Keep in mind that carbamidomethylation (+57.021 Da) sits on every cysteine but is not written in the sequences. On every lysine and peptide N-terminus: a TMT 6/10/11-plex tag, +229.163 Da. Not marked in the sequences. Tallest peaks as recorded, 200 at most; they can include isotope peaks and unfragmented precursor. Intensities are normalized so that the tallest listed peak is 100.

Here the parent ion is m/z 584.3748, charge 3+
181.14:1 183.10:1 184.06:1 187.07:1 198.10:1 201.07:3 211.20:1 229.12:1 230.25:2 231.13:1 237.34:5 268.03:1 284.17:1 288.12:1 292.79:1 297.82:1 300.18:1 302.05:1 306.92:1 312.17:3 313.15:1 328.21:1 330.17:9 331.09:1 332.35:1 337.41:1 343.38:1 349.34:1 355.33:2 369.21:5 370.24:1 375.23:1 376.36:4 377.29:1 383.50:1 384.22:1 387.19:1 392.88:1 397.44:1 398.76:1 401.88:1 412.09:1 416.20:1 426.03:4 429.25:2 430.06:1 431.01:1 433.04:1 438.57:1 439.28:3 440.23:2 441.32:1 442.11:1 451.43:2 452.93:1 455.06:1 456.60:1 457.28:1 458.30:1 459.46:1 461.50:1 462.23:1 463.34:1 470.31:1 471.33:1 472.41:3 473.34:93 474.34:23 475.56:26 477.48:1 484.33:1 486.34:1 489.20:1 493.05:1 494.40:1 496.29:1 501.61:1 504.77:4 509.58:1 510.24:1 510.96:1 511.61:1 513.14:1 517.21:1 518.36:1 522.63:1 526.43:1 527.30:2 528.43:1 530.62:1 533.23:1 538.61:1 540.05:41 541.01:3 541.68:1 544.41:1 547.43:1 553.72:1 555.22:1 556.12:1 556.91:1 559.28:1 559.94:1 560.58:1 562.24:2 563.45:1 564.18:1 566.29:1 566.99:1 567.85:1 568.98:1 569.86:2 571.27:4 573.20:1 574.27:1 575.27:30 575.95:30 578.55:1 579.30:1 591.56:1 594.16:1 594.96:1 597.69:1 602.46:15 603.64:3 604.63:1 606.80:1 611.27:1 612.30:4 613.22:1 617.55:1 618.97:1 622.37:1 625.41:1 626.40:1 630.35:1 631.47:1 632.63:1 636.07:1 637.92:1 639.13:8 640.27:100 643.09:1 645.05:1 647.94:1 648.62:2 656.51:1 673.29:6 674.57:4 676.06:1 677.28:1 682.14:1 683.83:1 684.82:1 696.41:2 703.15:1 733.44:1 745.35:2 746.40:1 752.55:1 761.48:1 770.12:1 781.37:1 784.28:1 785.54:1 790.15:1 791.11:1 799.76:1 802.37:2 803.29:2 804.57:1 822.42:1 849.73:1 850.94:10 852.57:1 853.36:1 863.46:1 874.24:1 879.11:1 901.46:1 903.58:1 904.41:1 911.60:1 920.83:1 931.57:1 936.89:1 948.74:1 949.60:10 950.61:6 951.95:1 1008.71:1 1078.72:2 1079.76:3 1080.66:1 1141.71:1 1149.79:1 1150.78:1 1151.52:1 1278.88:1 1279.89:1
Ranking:
  LLALPLVEAEPK, near certain
Mods: only the fixed ones | Formula: C77[13C]8H145N15[15N]2O21 | Precursor mass error: +0.9 ppm | Explained intensity: 66% | Bond coverage: 6 of 11 | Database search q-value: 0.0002 | Taxon: Paratrimastix pyriformis | Neutral mass: 1750.103 Da
Fragment annotation: y2++ 237.34; y1 376.36; y1 iso1 377.29; b6++ 426.03; y2 473.34; y2 iso1 474.34; b7++ 475.56; b8++ 540.05; b9++ 575.27; y3 602.46; y3 iso1 603.64; b10++ or b4 640.27; y4 673.29; y5 802.37; b6 850.94; b7 949.60; b7 iso1 950.61; b8 1078.72

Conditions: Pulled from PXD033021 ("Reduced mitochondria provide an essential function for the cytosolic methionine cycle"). Source species: Paratrimastix pyriformis. Experimental condition: material: cells; tmt channels: differential centrifugation subcellular fractions (LOPIT). The sample was digested using trypsin. MS instrument: Orbitrap Fusion | fragmentation: CID. The fragment scans are low resolution (about ±0.5 m/z).